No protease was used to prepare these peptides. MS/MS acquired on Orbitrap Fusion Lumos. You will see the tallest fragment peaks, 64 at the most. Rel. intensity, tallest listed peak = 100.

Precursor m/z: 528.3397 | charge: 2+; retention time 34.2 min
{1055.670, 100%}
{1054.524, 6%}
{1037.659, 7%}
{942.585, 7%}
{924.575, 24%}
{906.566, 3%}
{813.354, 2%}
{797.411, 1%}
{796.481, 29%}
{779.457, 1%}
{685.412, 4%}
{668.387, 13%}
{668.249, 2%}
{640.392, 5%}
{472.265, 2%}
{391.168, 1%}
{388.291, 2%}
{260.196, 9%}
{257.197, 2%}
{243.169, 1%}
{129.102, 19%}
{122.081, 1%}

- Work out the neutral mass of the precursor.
  Subtract 1.00728 from the m/z and multiply the result by 2: 1054.665 Da.

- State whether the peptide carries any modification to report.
  None to report.

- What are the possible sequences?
    RPAFPVKKL (very strong, 99%)

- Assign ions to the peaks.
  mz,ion
243.169,y2-NH3
260.196,y2
388.291,y3
472.265,b4
640.392,a6
668.387,b6
779.457,b7-NH3
796.481,b7
906.566,b8-H2O
924.575,b8
1055.670,p

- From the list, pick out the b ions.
  b4, b6, b7 and b8.

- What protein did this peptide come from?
  Chromatin assembly factor 1 subunit A (CHAF1A, Q13111), residues 24 to 32.

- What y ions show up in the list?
  y2 and y3.

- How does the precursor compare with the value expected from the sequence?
  We calculate m/z 528.3398, so the error is -0.3 ppm.